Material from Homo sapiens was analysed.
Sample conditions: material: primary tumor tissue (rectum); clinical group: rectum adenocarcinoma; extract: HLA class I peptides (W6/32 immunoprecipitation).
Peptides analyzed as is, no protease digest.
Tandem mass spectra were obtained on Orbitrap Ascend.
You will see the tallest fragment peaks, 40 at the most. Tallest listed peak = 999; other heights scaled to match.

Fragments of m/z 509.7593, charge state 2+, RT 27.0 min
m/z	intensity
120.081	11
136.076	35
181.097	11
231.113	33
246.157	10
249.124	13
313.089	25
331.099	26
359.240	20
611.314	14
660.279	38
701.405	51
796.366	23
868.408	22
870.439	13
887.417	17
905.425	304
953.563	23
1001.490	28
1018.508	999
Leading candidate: MADRGEARL
Conf.: fairly high
Modifications: none
Molecular formula: C40H71N15O14S
Calculated mass: 1017.5026 Da
Share of listed intensity explained: 66%
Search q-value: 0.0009
From protein: RecQ-mediated genome instability protein 2 (RMI2, Q96E14)
Residues: 66-74
Order not shown by the fragments: M1-D3, R4-E6, A7-R8
Ions assigned: 1018.508 = precursor | 701.405 = y6 | 660.279 = b6 | 359.240 = y3 | 887.417 = b8 | 870.439 = y8-NH3